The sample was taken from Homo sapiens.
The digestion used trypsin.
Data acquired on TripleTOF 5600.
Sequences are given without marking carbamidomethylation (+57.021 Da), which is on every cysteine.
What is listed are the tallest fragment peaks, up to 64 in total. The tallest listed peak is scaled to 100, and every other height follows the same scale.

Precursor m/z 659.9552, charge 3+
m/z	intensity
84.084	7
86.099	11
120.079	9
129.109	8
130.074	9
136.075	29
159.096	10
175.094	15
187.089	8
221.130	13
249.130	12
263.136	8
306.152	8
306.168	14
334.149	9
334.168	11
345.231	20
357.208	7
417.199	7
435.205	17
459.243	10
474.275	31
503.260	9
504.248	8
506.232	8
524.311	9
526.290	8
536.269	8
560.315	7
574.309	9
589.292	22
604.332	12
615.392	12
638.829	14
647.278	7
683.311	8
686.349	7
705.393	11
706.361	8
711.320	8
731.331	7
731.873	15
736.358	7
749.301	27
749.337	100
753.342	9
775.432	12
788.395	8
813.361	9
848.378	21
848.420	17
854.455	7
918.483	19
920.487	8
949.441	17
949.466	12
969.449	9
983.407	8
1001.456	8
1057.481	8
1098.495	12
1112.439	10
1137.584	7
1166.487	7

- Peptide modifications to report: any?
  No, none.

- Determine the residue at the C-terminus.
  Arginine [R].

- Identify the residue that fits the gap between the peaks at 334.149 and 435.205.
  Peak-to-peak difference 101.056; matches threonine (T), residue mass 101.048.

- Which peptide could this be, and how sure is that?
  FWTFETGCTVCDEGLR
Probability correct: 0.99
Other possibilities: nothing close

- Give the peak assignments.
  86.099 is Imm-L/I; 120.079 is Imm-F; 334.149 is b2; 345.231 is y3; 417.199 is b3-H2O; 435.205 is b3; 474.275 is y4; 589.292 is y5; 711.320 is b5; 749.337 is y6; 848.378 is y7; 949.441 is y8; 1112.439 is b9-H2O; 1166.487 is y10

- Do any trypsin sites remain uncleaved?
  Zero missed sites.

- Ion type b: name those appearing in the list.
  b2, b3 and b5.

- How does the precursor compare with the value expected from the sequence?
  Expected m/z 659.9538; deviation +2.1 ppm.

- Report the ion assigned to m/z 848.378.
  m/z 848.378: y7, the last 7 residues (VCDEGLR), charge 1+.